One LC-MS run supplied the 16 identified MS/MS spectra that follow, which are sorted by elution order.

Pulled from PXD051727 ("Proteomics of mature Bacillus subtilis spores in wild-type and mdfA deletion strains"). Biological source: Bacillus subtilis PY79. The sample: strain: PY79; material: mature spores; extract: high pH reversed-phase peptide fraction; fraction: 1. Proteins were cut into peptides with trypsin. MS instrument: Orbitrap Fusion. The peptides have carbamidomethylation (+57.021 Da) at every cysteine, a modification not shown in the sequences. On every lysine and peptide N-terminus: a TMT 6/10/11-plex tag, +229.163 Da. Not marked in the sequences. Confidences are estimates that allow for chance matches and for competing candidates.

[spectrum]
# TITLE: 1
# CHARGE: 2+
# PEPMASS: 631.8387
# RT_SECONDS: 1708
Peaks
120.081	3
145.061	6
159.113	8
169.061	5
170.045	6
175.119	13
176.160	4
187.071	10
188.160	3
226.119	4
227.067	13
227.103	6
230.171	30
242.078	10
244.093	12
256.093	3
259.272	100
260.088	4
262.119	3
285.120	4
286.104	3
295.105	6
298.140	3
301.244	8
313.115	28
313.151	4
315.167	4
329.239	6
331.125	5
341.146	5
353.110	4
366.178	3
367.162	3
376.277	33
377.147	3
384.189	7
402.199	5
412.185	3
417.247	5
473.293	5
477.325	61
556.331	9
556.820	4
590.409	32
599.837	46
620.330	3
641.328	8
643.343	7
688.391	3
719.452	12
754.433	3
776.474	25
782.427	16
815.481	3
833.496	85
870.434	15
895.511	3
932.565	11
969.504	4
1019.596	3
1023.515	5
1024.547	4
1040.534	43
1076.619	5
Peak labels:
mz,ion
175.119,y1
417.247,y3
643.343,y5
329.239,b1
473.293,b3
620.330,b4
870.434,y8-CH4SO
556.331,b4-CH4SO
782.427,b6-CH4SO
895.511,b7-CH4SO
1024.547,b8-CH4SO
301.244,a1
599.837,precursor-CH4SO^2+
230.171,intact tag
Putative peptide: VSGM(+15.99)PEIER
Certainty: 0.90

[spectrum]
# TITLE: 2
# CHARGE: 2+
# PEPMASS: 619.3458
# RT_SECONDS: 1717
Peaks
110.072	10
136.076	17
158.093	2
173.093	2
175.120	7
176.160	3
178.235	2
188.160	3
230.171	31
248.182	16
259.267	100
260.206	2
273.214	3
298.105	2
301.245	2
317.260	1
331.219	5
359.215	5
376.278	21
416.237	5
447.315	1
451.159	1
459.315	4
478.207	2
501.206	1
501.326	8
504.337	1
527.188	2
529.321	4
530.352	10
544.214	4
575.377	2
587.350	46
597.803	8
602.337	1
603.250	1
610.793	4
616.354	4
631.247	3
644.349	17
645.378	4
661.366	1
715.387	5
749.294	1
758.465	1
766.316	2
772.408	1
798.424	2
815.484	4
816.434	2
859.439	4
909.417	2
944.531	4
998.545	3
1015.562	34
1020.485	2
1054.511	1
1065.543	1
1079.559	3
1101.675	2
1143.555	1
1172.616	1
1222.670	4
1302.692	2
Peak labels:
mz,ion
376.278,y1
359.215,b1
416.237,b2
529.321,b3
644.349,b4
715.387,b5
459.315,y2-CH4SO
530.352,y3-CH4SO
645.378,y4-CH4SO
758.465,y5-CH4SO
815.484,y6-CH4SO
798.424,b6-CH4SO
331.219,a1
501.326,a3
616.354,a4
587.350,precursor-CH4SO^2+
230.171,intact tag
Putative peptide: EGIDAM(+15.99)K
Certainty: 0.98

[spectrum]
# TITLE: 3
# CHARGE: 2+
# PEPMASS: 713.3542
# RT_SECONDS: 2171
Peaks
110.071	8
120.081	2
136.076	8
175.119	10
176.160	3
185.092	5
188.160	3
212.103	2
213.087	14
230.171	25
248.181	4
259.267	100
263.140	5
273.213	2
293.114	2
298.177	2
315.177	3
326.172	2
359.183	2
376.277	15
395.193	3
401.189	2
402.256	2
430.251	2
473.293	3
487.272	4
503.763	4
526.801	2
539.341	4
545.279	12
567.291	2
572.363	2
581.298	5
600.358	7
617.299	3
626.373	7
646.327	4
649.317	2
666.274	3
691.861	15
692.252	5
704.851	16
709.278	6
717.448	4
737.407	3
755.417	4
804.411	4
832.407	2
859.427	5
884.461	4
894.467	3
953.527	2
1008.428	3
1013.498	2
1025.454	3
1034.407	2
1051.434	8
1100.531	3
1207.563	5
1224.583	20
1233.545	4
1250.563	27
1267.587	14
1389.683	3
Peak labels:
mz,ion
175.119,y1
567.291,y5
617.299,b3
859.427,b5
315.177,y3-H2O
704.851,precursor-NH3^2+
136.076,imm(Y)
230.171,intact tag
Putative peptide: EEEIEYAASR
Certainty: 0.90

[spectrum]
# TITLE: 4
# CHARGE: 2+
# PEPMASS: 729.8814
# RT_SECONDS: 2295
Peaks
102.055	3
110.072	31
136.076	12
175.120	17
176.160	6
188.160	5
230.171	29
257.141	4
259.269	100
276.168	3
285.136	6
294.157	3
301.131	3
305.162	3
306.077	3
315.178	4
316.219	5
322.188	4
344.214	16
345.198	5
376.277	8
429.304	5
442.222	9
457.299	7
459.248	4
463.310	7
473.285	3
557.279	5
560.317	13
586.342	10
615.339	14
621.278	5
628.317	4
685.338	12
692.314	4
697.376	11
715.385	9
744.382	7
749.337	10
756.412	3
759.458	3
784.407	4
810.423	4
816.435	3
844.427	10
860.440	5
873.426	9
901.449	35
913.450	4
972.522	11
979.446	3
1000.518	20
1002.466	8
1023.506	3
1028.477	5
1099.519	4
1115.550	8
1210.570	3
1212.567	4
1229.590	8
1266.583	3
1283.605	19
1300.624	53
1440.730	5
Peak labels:
mz,ion
175.120,y1
322.188,y2
459.248,y3
615.339,y5
744.382,y6
873.426,y7
1002.466,y8
1115.550,y9
344.214,b1
457.299,b2
586.342,b3
715.385,b4
844.427,b5
901.449,b6
1000.518,b7
305.162,y2-NH3
442.222,y3-NH3
697.376,b4-H2O
316.219,a1
429.304,a2
816.435,a5
972.522,a7
294.157,internal-GVH
102.055,imm(E)
110.072,imm(H)
230.171,intact tag
Putative peptide: NIEEEGVHFR
Certainty: 0.99

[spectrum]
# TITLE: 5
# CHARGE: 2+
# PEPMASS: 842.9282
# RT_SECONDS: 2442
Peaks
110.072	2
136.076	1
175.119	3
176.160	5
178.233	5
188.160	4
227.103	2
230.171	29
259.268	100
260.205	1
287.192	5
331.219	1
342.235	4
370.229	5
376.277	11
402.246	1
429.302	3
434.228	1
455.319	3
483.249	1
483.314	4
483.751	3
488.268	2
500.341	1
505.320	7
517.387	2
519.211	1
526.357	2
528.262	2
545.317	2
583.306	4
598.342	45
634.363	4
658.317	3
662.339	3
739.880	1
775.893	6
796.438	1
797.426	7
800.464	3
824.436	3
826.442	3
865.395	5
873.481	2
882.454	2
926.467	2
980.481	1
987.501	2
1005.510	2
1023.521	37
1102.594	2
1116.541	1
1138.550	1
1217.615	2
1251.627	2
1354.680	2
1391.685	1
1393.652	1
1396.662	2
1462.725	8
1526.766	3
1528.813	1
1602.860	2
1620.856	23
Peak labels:
mz,ion
376.277,y1
505.320,y2
634.363,y3
797.426,y4
926.467,y5
1023.521,y6
1138.550,y7
1251.627,y8
287.192,b1
434.228,b2
662.339,b4
1005.510,y6-H2O
370.229,b2-CH4SO
483.314,b3-CH4SO
598.342,b4-CH4SO
824.436,b6-CH4SO
987.501,b7-CH4SO
1116.541,b8-CH4SO
519.211,internal-PEYE
136.076,imm(Y)
230.171,intact tag
Putative peptide: GM(+15.99)LDPEYEEK
Certainty: 0.99

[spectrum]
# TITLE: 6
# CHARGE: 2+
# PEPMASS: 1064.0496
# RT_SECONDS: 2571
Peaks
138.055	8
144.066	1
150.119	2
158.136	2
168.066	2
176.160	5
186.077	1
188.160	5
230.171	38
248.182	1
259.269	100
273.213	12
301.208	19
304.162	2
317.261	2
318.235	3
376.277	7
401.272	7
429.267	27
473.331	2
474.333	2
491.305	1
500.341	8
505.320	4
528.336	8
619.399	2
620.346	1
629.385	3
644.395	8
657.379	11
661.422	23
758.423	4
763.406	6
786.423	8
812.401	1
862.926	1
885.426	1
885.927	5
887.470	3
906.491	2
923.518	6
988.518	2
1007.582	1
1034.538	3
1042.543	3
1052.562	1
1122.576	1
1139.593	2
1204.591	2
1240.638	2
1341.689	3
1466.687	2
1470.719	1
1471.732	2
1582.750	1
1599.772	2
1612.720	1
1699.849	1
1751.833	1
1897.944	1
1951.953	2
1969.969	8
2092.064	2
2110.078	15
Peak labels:
mz,ion
376.277,y1
505.320,y2
661.422,y3
923.518,y5
1052.562,y6
1139.593,y7
1240.638,y8
1341.689,y9
1470.719,y10
1599.772,y11
301.208,b1
429.267,b2
528.336,b3
657.379,b4
786.423,b5
887.470,b6
988.518,b7
1204.591,b9
1466.687,b11
1751.833,b13
644.395,y3-NH3
906.491,y5-NH3
1122.576,y7-NH3
1582.750,y11-NH3
273.213,a1
401.272,a2
500.341,a3
629.385,a4
758.423,a5
230.171,intact tag
Putative peptide: AQVEETTSEFDREK
Certainty: 0.99

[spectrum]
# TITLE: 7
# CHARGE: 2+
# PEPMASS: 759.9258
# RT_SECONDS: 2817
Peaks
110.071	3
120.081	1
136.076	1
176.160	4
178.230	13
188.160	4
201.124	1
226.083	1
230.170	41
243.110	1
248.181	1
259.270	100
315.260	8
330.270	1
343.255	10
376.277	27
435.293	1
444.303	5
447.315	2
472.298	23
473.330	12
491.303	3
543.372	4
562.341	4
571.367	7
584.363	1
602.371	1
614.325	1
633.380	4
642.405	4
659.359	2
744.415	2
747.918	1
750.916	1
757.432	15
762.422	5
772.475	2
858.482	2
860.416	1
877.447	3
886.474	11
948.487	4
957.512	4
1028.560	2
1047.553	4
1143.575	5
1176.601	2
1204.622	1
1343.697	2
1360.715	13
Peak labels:
mz,ion
376.277,y1
491.303,y2
562.341,y3
633.380,y4
762.422,y5
877.447,y6
948.487,y7
1047.553,y8
1176.601,y9
343.255,b1
472.298,b2
571.367,b3
642.405,b4
757.432,b5
886.474,b6
957.512,b7
1143.575,b9
744.415,y5-H2O
860.416,y6-NH3
315.260,a1
444.303,a2
543.372,a3
858.482,a6
750.916,precursor-H2O^2+
230.170,intact tag
Putative peptide: LEVADEAADK
Certainty: 0.99

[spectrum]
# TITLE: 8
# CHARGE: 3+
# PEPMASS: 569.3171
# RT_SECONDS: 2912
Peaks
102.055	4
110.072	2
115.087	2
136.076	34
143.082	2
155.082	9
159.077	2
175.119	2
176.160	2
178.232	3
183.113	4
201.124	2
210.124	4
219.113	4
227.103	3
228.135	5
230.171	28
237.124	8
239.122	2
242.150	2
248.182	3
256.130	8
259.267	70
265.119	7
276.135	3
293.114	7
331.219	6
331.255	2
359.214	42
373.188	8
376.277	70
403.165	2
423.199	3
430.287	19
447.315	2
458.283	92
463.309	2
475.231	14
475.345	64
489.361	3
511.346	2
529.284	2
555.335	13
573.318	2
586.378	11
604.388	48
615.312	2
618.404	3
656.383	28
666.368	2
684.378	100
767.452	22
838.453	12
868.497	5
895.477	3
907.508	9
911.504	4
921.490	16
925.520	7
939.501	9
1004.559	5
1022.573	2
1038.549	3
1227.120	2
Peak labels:
mz,ion
376.277,y1
475.345,y2
604.388,y3
767.452,y4
868.497,y5
925.520,y6
1022.573,y7
359.214,b1
458.283,b2
555.335,b3
684.378,b4
838.453,b6
939.501,b7
586.378,y3-H2O
907.508,y6-H2O
1004.559,y7-H2O
666.368,b4-H2O
921.490,b7-H2O
331.219,a1
430.287,a2
656.383,a4
911.504,a7
155.082,internal-PG
159.077,internal-GT
227.103,internal-PE
237.124,internal-TY-CO
256.130,internal-PGT
265.119,internal-TY
293.114,internal-YE
102.055,imm(E)
136.076,imm(Y)
230.171,intact tag
Putative peptide: EVPEPGTYEVK
Certainty: 0.99

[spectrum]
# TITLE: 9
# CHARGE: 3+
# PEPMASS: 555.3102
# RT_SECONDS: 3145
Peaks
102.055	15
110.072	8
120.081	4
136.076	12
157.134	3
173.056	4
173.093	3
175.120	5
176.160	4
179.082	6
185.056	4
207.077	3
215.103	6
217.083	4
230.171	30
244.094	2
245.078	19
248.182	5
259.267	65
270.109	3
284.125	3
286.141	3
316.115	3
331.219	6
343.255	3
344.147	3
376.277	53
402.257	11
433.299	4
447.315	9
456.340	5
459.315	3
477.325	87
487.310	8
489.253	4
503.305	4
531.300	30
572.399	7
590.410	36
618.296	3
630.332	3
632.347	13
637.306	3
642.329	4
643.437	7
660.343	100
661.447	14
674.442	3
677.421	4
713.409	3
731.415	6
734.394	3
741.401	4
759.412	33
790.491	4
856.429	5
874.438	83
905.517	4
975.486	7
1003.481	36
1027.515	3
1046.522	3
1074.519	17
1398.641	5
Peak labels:
mz,ion
376.277,y1
477.325,y2
590.410,y3
661.447,y4
790.491,y5
905.517,y6
331.219,b1
402.257,b2
531.300,b3
660.343,b4
759.412,b5
874.438,b6
1003.481,b7
1074.519,b8
459.315,y2-H2O
572.399,y3-H2O
643.437,y4-H2O
642.329,b4-H2O
741.401,b5-H2O
856.429,b6-H2O
503.305,a3
632.347,a4
731.415,a5
975.486,a7
1046.522,a8
215.103,internal-VD
217.083,internal-DE-CO
245.078,internal-DE
316.115,internal-DEA
344.147,internal-EVD
102.055,imm(E)
230.171,intact tag
Putative peptide: TAEEVDEALTK
Certainty: 0.99

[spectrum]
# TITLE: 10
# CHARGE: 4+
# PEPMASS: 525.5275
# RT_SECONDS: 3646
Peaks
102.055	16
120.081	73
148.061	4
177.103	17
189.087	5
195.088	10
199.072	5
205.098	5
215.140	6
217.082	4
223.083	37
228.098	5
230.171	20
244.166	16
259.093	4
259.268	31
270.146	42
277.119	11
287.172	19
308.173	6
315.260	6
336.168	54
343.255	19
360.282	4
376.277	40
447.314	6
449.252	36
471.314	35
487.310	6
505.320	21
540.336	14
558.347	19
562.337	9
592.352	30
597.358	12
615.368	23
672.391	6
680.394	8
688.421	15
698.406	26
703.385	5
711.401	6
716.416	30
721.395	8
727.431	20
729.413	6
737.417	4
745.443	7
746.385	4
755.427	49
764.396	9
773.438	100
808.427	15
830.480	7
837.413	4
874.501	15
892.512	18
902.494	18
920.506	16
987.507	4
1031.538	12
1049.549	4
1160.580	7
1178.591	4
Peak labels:
mz,ion
376.277,y1
505.320,y2
592.352,y3
721.395,y4
808.427,y5
343.255,b1
471.314,b2
558.347,b3
615.368,b4
716.416,b5
773.438,b6
920.506,b7
1049.549,b8
1178.591,b9
487.310,y2-H2O
703.385,y4-H2O
540.336,b3-H2O
597.358,b4-H2O
698.406,b5-H2O
755.427,b6-H2O
902.494,b7-H2O
1031.538,b8-H2O
1160.580,b9-H2O
315.260,a1
688.421,a5
745.443,a6
892.512,a7
177.103,internal-GF-CO
189.087,internal-SE-CO
199.072,internal-SE-H2O
205.098,internal-GF
217.082,internal-SE
259.093,internal-EE
277.119,internal-FE
102.055,imm(E)
120.081,imm(F)
230.171,intact tag
Putative peptide: LQSGTGFEELSESEK
Certainty: 0.99

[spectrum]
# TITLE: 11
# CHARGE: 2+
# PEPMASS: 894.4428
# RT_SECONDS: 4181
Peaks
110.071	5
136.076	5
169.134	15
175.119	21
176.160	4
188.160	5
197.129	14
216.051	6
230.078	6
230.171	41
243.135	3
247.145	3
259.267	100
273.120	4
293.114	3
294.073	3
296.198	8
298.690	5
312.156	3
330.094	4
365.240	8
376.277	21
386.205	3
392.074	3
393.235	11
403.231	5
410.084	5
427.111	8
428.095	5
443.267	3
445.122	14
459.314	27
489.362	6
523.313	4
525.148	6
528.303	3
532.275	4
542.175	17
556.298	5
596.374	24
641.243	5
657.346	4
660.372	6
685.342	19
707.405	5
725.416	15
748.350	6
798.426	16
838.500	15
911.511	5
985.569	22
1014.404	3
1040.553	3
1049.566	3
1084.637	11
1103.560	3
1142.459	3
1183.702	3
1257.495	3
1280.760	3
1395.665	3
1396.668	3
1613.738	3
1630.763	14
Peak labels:
mz,ion
175.119,y1
403.231,y3
532.275,y4
748.350,y6
1103.560,y9
1395.665,y11
393.235,b1
556.298,b2
685.342,b3
798.426,b4
911.511,b5
1040.553,b6
273.120,y2-NH3
386.205,y3-NH3
365.240,a1
528.303,a2
657.346,a3
136.076,imm(Y)
230.171,intact tag
1396.668,y11 13C
Putative peptide: YYELIESEELDR
Certainty: 0.90

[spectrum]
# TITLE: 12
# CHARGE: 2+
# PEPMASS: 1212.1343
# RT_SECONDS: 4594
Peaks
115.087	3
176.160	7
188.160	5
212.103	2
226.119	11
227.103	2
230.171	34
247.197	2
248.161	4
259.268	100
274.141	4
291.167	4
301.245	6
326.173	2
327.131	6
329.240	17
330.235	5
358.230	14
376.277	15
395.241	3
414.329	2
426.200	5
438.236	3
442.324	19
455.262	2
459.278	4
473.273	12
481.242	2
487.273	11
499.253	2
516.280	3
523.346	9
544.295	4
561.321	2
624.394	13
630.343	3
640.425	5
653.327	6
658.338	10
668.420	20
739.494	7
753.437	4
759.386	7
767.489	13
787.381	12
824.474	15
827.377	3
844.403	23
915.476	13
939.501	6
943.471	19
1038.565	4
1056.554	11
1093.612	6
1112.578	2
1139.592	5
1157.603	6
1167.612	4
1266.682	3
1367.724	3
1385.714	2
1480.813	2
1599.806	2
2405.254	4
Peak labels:
mz,ion
376.277,y1
523.346,y2
624.394,y3
753.437,y4
824.474,y5
939.501,y6
1038.565,y7
1167.612,y8
1266.682,y9
1367.724,y10
1480.813,y11
358.230,b1
487.273,b2
544.295,b3
658.338,b4
787.381,b5
844.403,b6
943.471,b7
1056.554,b8
1157.603,b9
1385.714,b11
1599.806,b13
827.377,b6-NH3
1139.592,b9-H2O
330.235,a1
459.278,a2
630.343,a4
759.386,a5
915.476,a7
230.171,intact tag
Putative peptide: QEGNEGVLTVEVDAETFK
Certainty: 0.99

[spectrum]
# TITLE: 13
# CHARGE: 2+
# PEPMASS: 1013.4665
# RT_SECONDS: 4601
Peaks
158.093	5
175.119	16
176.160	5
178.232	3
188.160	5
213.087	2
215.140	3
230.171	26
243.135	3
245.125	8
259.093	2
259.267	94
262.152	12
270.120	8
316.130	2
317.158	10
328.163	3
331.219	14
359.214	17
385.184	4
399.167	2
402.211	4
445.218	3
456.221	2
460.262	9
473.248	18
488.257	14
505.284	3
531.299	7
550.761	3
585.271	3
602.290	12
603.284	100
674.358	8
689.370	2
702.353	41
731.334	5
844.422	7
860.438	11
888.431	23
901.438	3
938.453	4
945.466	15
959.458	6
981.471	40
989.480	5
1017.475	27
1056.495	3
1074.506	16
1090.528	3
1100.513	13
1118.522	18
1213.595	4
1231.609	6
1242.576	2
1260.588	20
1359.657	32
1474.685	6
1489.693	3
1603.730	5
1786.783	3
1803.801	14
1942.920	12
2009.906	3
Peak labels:
mz,ion
175.119,y1
262.152,y2
359.214,b1
488.257,b2
603.284,b3
702.353,b4
888.431,b5
1017.475,b6
1118.522,b7
1231.609,b8
1489.693,b10
158.093,y1-NH3
245.125,y2-NH3
402.211,y4-CH4SO
473.248,y5-CH4SO
602.290,y6-CH4SO
731.334,y7-CH4SO
844.422,y8-CH4SO
945.466,y9-CH4SO
1074.506,y10-CH4SO
1260.588,y11-CH4SO
1359.657,y12-CH4SO
1474.685,y13-CH4SO
1603.730,y14-CH4SO
585.271,b3-H2O
1100.513,b7-H2O
1213.595,b8-H2O
331.219,a1
460.262,a2
674.358,a4
860.438,a5
989.480,a6
1090.528,a7
981.471,precursor-CH4SO^2+
215.140,internal-TL
243.135,internal-LE
259.093,internal-EE
316.130,internal-WE
230.171,intact tag
Putative peptide: EEDVWETLEEAGM(+15.99)SR
Certainty: 0.99

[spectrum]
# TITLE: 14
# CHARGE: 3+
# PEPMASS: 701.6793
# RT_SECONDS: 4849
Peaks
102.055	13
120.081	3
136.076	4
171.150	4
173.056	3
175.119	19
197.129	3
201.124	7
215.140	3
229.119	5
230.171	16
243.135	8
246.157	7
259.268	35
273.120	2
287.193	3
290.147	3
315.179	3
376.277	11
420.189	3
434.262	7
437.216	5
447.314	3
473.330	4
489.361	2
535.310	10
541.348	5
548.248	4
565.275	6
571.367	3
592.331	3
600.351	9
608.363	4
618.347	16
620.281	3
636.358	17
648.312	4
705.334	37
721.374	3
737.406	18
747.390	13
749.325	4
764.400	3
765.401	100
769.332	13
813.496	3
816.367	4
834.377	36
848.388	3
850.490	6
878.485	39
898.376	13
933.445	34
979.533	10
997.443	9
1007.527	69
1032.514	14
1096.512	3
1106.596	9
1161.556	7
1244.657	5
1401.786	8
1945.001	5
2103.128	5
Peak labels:
mz,ion
175.119,y1
290.147,y2
437.216,y3
565.275,y4
769.332,y6
898.376,y7
997.443,y8
1096.512,y9
287.193,b1
434.262,b2
535.310,b3
636.358,b4
765.401,b5
878.485,b6
1007.527,b7
1106.596,b8
273.120,y2-NH3
420.189,y3-NH3
548.248,y4-NH3
648.312,y5-CH4SO
705.334,y6-CH4SO
834.377,y7-CH4SO
933.445,y8-CH4SO
1032.514,y9-CH4SO
1161.556,y10-CH4SO
618.347,b4-H2O
747.390,b5-H2O
608.363,a4
737.406,a5
850.490,a6
979.533,a7
201.124,internal-EV-CO
215.140,internal-EL-CO
229.119,internal-EV
243.135,internal-EL
102.055,imm(E)
120.081,imm(F)
230.171,intact tag
Putative peptide: GFTTELEVVEGM(+15.99)QFDR
Certainty: 0.99

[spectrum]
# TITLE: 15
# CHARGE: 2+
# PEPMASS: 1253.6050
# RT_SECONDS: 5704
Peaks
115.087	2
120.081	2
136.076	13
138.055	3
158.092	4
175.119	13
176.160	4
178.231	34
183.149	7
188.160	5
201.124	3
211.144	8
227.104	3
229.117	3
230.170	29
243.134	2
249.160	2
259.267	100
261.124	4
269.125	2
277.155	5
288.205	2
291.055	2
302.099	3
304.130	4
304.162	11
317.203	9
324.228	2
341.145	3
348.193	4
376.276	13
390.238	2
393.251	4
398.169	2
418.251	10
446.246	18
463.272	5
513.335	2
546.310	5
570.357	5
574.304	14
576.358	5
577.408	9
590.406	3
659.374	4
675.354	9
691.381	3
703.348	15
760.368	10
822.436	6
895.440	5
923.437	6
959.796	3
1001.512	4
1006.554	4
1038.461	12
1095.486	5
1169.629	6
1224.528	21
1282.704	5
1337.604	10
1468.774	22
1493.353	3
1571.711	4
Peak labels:
mz,ion
175.119,y1
304.162,y2
659.374,y5
822.436,y6
1006.554,y8
1169.629,y9
1282.704,y10
1468.774,y12
317.203,b1
446.246,b2
574.304,b3
703.348,b4
760.368,b5
923.437,b6
1038.461,b7
1095.486,b8
1224.528,b9
1337.604,b10
1571.711,b12
158.092,y1-NH3
418.251,a2
546.310,a3
675.354,a4
895.440,a6
243.134,internal-EL
249.160,internal-LY-CO
277.155,internal-LY
302.099,internal-DGE
348.193,internal-LYA
390.238,internal-IYL
136.076,imm(Y)
230.170,intact tag
Putative peptide: SEQEGYDGELYAIYLLEER
Certainty: 0.90

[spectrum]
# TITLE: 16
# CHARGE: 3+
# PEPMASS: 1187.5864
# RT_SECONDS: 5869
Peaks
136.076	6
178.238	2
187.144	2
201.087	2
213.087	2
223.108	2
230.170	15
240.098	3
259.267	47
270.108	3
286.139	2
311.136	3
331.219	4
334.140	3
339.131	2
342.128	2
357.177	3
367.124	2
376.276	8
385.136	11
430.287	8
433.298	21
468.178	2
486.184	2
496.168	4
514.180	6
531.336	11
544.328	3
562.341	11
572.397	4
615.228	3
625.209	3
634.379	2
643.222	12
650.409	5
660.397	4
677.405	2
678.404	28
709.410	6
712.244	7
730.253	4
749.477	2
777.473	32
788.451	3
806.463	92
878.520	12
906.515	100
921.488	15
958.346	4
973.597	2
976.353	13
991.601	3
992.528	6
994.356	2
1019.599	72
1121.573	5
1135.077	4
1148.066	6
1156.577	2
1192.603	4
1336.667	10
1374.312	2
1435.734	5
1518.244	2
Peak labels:
mz,ion
376.276,y1
433.298,y2
562.341,y3
709.410,y4
806.463,y5
921.488,y6
992.528,y7
1121.573,y8
1192.603,y9
1336.667,y11
1435.734,y12
331.219,b1
430.287,b2
531.336,b3
678.404,b4
777.473,b5
906.515,b6
1019.599,b7
544.328,y3-H2O
788.451,y5-H2O
660.397,b4-H2O
650.409,a4
749.477,a5
878.520,a6
991.601,a7
201.087,internal-AE
213.087,internal-PD
270.108,internal-PDG
334.140,internal-FEG
385.136,internal-PDGD
514.180,internal-PDGDE
643.222,internal-PDGDEE
136.076,imm(Y)
230.170,intact tag
Putative peptide: TVTFVELPDGDEESYTIVGSAEADPFEGK
Certainty: 0.99